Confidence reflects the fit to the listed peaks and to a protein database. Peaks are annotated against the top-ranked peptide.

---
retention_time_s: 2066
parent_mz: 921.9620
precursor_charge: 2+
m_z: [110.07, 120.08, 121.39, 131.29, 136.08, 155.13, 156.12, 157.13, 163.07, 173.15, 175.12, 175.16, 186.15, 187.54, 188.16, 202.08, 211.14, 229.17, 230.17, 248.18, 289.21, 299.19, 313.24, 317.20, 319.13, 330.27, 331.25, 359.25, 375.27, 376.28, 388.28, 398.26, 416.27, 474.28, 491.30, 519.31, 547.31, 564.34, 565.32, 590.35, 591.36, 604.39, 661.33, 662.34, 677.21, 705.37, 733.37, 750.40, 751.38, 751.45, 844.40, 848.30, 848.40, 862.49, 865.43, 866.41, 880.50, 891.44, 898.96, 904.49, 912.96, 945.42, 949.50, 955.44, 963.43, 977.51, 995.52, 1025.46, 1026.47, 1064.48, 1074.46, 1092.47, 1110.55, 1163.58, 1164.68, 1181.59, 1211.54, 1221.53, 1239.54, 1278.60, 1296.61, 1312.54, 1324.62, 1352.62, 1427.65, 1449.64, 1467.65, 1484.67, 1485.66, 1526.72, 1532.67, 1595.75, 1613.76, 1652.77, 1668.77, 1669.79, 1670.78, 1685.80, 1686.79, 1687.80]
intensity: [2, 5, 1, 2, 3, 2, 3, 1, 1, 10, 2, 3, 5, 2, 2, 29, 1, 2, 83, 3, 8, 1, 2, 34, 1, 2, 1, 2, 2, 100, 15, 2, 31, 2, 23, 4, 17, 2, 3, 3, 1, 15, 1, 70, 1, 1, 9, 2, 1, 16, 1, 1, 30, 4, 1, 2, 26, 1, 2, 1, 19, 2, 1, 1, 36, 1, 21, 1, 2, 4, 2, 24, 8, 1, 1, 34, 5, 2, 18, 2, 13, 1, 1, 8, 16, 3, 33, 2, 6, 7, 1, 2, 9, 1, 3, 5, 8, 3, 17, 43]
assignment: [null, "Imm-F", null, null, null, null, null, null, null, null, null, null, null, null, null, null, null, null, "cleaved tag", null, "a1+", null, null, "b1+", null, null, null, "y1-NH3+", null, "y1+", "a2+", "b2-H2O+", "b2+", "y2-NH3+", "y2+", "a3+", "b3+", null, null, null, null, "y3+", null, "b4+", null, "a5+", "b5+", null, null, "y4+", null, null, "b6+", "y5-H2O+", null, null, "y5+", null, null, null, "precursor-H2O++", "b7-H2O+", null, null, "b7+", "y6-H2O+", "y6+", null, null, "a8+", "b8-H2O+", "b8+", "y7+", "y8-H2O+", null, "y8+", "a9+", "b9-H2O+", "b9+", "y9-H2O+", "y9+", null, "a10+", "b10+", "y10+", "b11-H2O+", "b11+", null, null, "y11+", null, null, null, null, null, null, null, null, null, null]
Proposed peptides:
  (tmt)-SVMDADDEFLDK(tmt) - almost certain, 99%
Mods: a TMT 6/10/11-plex tag on the N-terminus and a TMT 6/10/11-plex tag on K12
Molecular formula: C74[13C]8H129N15[15N]2O28S
Calculated mass: 1841.9123 Da
Precursor mass error: -1.5 ppm
Explained intensity: 78%
Bonds covered: 11 of 11
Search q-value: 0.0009
Observed mass: 1841.909 Da
Stretches of unproven order: none

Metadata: Origin (species): Chryseobacterium sp. P567. Conditions of this sample: strain: WX1; material: cells; time: 24 h; medium: doxycycline degradation medium. Cleaved with trypsin. Instrument: Orbitrap Exploris 480 (fragmentation by HCD).